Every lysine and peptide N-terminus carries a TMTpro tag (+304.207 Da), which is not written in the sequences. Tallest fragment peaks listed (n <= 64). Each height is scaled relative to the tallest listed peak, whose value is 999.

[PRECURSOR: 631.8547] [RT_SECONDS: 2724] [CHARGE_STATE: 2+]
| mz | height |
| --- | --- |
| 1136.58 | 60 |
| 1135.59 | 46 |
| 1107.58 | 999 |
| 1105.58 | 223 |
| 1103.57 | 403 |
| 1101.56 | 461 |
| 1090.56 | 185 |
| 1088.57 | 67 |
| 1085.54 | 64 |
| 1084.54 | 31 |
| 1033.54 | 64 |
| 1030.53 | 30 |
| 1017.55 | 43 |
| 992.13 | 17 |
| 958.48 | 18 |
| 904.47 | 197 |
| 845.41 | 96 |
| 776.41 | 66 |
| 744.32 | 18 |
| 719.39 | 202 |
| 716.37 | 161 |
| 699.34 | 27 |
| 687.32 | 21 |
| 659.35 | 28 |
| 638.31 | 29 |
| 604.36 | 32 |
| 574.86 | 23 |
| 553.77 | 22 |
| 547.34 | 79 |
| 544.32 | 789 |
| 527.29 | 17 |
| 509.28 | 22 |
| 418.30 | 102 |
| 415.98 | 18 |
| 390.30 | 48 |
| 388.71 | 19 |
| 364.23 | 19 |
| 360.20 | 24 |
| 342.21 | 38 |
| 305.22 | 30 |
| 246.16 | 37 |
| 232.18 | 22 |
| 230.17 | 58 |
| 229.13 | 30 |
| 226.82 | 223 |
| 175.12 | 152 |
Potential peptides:
1. LEGN(+0.98)GQLAR, probability 99%
Elemental formula: C47[13C]7H92N14[15N]2O18 | Calculated mass: 1261.6951 Da | Precursor error: -0.2 ppm | Bonds covered: 8 of 8 | Order taken from the database: none
Fragment matches: y(1) at 175.12, y(2)-NH3 at 229.13, y(2) at 246.16, cleaved tag at 305.22, y(3)-NH3 at 342.21, a(1) at 390.30, b(1) at 418.30, y(5)-NH3 at 527.29, y(5) at 544.32, b(2) at 547.34, b(3) at 604.36, y(6) at 659.35, y(7)-NH3 at 699.34, y(7) at 716.37, b(4) at 719.39, b(5) at 776.41, y(8) at 845.41, b(6) at 904.47, b(7) at 1017.55

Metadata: The digest was prepared with trypsin. Note that the instrument was Orbitrap Fusion Lumos.